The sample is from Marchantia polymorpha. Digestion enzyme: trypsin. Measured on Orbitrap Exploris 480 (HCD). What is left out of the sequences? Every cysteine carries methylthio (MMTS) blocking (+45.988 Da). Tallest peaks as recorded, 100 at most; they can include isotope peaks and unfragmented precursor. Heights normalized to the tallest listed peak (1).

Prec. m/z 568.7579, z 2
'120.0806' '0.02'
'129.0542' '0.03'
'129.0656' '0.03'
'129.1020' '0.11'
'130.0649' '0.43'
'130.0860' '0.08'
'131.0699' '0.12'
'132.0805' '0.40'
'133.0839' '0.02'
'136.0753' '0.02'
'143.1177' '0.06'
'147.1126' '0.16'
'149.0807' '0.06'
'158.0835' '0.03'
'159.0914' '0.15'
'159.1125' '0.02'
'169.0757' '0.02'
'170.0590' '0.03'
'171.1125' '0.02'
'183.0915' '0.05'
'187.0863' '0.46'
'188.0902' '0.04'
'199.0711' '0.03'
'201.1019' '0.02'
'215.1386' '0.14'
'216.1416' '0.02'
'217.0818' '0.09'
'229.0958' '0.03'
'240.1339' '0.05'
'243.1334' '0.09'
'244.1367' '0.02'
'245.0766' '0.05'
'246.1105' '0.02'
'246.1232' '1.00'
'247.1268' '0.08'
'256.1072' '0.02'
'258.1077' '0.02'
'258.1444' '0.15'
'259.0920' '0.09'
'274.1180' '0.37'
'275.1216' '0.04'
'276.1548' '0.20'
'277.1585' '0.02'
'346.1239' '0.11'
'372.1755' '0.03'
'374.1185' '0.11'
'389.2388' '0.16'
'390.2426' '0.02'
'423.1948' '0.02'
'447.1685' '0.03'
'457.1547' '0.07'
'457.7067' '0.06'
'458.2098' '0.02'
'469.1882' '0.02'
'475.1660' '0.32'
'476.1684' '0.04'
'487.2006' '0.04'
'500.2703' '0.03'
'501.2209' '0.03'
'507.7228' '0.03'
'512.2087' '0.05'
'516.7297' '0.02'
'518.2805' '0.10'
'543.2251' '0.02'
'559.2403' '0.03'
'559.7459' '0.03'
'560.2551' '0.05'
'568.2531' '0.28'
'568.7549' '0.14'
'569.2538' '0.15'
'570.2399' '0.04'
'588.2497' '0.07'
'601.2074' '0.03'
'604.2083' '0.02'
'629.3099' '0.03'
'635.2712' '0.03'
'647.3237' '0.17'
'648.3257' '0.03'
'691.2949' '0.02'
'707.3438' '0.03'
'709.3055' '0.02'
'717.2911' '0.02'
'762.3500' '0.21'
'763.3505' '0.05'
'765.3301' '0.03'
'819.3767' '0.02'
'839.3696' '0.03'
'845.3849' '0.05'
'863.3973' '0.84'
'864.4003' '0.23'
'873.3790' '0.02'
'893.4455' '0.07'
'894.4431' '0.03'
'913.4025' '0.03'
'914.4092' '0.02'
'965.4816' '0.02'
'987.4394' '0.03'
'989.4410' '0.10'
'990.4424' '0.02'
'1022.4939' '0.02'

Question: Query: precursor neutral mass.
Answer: Using (m/z − 1.00728) × 2, the mass is 1135.501 Da.

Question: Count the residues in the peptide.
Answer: 9 residues in total.

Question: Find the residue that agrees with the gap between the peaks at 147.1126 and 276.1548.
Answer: It works out to 129.0422, which fits glutamate (E) (residue mass 129.0426).

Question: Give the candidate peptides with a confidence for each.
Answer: SWTDEEIEK (confidence 0.99)

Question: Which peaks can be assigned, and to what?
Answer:
129.10  y(1)-H2O
130.09  y(1)-NH3
147.11  y(1)
159.09  Imm-W
199.07  internal-TD-H2O
215.14  internal-EI-CO
216.14  internal-EI-CO iso1
217.08  internal-TD
243.13  internal-EI
244.14  internal-EI iso1
245.08  internal-DE
246.12  a(2)
247.13  a(2) iso1
256.11  b(2)-H2O
258.14  y(2)-H2O
259.09  internal-EE
274.12  b(2)
275.12  b(2) iso1
276.15  y(2)
277.16  y(2) iso1
346.12  internal-TDE
372.18  internal-EEI
374.12  internal-DEE
389.24  y(3)
390.24  y(3) iso1
423.19  y(7)-H2O 2+
475.17  internal-TDEE
476.17  internal-TDEE iso1
487.20  internal-DEEI
500.27  y(4)-H2O
501.22  internal-EEIE
516.73  y(8)-NH3 2+
518.28  y(4)
568.75  precursor 2+
569.25  precursor 2+ iso1
629.31  y(5)-H2O
647.32  y(5)
648.33  y(5) iso1
762.35  y(6)
763.35  y(6) iso1
845.38  y(7)-H2O
863.40  y(7)
864.40  y(7) iso1